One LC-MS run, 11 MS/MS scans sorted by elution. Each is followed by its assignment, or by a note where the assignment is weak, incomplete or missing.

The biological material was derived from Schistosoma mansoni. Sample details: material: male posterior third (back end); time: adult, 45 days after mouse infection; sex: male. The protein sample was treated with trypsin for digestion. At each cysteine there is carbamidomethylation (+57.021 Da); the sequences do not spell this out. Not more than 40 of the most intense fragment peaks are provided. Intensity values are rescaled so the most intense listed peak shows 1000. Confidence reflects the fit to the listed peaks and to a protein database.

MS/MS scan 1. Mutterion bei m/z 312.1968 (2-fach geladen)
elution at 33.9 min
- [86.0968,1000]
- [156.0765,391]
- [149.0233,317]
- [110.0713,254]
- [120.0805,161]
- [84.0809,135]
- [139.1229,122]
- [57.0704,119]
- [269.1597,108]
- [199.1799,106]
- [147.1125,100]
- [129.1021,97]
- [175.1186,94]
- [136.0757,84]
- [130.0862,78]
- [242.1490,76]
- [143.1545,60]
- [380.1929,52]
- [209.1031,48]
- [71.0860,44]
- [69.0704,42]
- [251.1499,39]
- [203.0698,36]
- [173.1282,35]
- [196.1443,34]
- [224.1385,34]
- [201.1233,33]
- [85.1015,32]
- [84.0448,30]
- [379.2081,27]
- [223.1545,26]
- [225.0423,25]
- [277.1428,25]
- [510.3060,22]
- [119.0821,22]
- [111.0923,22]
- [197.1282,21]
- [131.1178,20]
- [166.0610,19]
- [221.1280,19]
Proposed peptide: none found

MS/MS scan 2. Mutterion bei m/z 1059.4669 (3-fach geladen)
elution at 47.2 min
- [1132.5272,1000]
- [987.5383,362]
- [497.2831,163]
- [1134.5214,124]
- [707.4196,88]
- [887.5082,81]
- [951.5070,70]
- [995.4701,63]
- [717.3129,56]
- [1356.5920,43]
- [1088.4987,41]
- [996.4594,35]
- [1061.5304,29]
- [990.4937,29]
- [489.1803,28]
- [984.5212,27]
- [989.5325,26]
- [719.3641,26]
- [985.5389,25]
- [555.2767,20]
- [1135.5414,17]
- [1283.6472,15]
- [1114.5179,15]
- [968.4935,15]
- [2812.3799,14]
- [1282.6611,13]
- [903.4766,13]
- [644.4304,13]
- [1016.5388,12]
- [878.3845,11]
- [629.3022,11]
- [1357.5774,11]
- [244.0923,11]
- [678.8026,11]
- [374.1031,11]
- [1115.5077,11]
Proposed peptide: no confident match

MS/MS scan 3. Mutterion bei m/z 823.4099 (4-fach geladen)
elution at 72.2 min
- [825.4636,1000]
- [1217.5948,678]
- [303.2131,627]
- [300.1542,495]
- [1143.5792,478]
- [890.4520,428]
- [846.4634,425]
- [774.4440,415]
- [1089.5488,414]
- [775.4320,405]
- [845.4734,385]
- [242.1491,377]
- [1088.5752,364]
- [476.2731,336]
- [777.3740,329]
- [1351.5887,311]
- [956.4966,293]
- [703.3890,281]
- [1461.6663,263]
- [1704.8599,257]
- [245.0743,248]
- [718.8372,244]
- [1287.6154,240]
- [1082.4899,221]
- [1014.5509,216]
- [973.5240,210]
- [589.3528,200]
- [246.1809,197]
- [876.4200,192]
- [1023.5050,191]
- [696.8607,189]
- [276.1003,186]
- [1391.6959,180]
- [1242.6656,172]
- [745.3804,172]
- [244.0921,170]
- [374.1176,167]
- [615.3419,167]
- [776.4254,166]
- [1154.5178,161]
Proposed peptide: unknown
Some peaks fit a peptide that may have been co-isolated: LADEEDQAANLTEVK [z=2] - y2 246.18, b3 300.15, y4 476.27, y5 589.35, y8 845.47, y11 1217.59, y13 1461.67

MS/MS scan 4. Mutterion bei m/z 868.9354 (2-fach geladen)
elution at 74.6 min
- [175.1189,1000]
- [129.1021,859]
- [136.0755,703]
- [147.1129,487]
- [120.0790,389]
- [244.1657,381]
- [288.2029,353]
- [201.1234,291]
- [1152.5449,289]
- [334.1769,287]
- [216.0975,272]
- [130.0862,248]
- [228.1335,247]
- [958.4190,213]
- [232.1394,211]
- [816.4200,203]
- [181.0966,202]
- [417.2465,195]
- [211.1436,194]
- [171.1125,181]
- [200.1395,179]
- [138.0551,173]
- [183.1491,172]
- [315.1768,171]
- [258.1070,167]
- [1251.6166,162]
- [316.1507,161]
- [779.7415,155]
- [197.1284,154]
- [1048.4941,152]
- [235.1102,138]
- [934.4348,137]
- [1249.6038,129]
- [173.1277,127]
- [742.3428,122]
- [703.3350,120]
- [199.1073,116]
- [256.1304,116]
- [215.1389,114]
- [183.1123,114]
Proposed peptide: LSDIPHTGDAQNPFPK
How sure: 50%
Lower-ranked matches: something else 50%
Annotated peaks:
y1 147.11
y2 244.17
b2 201.12
b3 316.15
y1-H2O 129.10
y1-NH3 130.09
b2-H2O 183.11
a2 173.13
Imm-F 120.08

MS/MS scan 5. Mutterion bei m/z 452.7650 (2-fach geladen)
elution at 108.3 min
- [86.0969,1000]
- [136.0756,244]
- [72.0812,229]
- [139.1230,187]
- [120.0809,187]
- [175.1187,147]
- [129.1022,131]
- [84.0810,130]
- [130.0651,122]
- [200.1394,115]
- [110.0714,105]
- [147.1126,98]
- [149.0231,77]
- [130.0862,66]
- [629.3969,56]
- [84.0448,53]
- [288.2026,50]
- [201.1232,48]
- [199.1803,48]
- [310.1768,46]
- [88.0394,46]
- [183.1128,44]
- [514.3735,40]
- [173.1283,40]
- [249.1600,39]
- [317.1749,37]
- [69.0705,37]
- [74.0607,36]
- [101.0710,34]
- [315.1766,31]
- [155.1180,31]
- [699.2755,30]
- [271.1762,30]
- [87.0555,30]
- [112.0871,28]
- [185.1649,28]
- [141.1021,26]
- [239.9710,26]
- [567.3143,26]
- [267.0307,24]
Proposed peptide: unidentified

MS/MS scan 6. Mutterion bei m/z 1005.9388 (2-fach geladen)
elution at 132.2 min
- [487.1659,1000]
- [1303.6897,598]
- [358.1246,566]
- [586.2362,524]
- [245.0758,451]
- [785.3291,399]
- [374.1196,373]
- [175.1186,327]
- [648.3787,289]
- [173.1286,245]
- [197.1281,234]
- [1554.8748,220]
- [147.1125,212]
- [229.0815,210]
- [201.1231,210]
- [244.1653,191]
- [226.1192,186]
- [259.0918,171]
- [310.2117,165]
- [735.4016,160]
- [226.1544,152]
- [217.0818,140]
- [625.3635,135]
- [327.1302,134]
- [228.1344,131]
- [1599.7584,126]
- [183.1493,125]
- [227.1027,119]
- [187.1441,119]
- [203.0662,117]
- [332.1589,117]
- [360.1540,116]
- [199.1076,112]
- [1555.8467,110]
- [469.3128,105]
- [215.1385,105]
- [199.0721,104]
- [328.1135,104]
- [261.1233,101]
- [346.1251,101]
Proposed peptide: no confident match

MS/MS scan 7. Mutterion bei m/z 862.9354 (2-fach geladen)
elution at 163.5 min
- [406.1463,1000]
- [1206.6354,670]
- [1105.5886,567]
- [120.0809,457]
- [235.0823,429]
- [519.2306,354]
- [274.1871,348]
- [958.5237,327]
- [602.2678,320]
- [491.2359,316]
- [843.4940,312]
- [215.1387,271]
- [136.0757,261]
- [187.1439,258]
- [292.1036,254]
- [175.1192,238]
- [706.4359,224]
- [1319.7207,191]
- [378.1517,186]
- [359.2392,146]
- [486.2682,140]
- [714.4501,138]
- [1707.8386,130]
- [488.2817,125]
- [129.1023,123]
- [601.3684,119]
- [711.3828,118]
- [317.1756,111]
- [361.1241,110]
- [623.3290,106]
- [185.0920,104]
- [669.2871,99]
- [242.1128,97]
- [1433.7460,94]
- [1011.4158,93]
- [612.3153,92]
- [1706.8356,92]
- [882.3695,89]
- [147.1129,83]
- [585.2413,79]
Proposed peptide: ICYQKTESNLELAR
How sure: 75%
Lower-ranked matches: something else 25%
Annotated peaks:
y1 175.12
y3 359.24
y4 488.28
y5 601.37
y12-H2O 1433.75
Imm-Y 136.08

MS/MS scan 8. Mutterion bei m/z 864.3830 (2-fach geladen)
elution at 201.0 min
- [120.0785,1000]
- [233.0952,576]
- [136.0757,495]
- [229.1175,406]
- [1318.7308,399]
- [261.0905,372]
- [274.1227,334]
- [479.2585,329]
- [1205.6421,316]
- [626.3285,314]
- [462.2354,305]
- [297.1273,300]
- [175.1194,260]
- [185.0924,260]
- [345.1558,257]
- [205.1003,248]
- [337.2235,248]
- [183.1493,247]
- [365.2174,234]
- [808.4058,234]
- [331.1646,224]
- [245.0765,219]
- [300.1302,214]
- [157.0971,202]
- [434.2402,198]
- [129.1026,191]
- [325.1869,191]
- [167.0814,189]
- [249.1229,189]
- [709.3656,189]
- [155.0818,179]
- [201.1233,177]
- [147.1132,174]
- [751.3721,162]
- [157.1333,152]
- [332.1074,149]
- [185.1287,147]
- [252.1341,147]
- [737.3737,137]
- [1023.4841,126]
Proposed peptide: unknown

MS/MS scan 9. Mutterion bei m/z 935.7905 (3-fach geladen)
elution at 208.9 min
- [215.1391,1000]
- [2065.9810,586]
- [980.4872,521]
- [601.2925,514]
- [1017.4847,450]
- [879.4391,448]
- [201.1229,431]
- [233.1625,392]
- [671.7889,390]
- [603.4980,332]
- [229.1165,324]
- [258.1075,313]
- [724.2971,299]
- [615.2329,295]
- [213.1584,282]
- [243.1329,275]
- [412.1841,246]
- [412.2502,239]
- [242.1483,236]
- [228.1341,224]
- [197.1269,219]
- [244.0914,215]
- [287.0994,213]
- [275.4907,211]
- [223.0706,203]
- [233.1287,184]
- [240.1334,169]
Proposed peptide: unidentified

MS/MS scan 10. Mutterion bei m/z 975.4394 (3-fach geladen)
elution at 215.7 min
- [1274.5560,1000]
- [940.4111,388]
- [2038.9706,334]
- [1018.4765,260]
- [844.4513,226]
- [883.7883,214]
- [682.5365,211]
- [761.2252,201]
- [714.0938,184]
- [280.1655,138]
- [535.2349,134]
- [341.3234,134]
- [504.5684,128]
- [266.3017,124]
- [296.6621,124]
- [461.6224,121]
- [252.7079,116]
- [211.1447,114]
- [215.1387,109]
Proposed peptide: no confident match

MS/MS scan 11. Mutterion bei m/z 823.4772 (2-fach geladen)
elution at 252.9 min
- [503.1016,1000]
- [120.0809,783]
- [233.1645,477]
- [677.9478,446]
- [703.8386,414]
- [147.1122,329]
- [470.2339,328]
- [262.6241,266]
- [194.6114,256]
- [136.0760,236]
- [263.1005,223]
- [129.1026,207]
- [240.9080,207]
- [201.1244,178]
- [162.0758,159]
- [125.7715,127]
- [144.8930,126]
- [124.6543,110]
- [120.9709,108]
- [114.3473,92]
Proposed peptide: not identified